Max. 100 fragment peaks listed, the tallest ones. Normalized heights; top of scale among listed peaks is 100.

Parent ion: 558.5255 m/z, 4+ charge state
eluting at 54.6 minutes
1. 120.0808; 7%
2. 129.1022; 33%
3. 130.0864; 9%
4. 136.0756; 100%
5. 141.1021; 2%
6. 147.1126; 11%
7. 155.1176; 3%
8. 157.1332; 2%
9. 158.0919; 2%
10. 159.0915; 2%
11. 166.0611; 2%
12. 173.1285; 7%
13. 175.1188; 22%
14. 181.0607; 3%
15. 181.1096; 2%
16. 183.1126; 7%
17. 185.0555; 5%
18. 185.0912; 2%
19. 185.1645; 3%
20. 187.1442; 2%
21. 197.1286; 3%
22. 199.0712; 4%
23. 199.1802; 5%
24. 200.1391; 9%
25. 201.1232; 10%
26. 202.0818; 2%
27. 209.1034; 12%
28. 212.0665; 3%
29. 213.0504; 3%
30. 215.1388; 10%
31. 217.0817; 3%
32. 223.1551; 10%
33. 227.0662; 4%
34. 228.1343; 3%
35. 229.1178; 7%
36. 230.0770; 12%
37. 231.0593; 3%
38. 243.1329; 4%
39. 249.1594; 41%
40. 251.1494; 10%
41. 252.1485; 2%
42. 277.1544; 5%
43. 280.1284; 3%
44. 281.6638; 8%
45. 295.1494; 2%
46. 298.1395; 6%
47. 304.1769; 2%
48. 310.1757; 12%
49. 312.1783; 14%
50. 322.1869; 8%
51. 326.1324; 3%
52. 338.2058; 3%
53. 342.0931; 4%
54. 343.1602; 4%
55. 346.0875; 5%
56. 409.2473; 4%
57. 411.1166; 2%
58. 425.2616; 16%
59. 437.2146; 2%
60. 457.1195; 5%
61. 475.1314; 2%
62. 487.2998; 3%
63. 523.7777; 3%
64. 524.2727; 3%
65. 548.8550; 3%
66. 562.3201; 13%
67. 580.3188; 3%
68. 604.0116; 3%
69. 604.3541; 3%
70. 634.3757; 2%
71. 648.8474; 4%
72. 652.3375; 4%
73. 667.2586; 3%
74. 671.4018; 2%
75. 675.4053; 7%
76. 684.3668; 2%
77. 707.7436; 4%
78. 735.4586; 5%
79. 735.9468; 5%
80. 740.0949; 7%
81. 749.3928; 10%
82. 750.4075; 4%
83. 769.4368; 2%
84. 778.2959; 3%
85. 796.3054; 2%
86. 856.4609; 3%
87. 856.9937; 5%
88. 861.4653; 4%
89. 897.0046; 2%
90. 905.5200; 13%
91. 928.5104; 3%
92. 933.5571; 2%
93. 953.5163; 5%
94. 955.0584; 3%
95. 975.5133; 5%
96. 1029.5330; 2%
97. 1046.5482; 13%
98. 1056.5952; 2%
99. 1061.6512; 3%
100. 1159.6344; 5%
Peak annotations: imm Y 136.0756, y1-NH3 158.0919, y1 175.1188, int. AH-CO 181.1096, int. DI-CO 201.1232, int. AH 209.1034, int. LE-CO 215.1388, int. HI-CO 223.1551, int. DI 229.1178, int. DD 231.0593, int. LE 243.1329, a2 249.1594, int. HI 251.1494, b2 277.1544, y4^2 281.6638, y2-NH3 295.1494, y2 312.1783, int. IAH 322.1869, y5^2 338.2058, int. DDD 346.0875, y3 425.2616, int. DIAH 437.2146, int. EDDD 475.1314, y9^2 523.7777, y4 562.3201, y10^2 580.3188, y11^2 648.8474, y5 675.4053, y12^2 684.3668, y7 861.4653, y8 975.5133, y9 1046.5482, y10 1159.6344
Leading candidate: YLEDDDIAHIANGELHIHR 0.99
Theoretical neutral mass: 2230.0767 Da
Precursor error: -1.7 ppm
Intensity explained: 53%
Backbone bonds with an ion: 12 of 18
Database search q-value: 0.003
Termini: one end was not made by the enzyme
Residues whose order the peaks leave open: Y1-L2, E3-I7, G13-E14

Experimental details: Peptides were generated by digestion with trypsin. Acquisition: HCD on Q Exactive.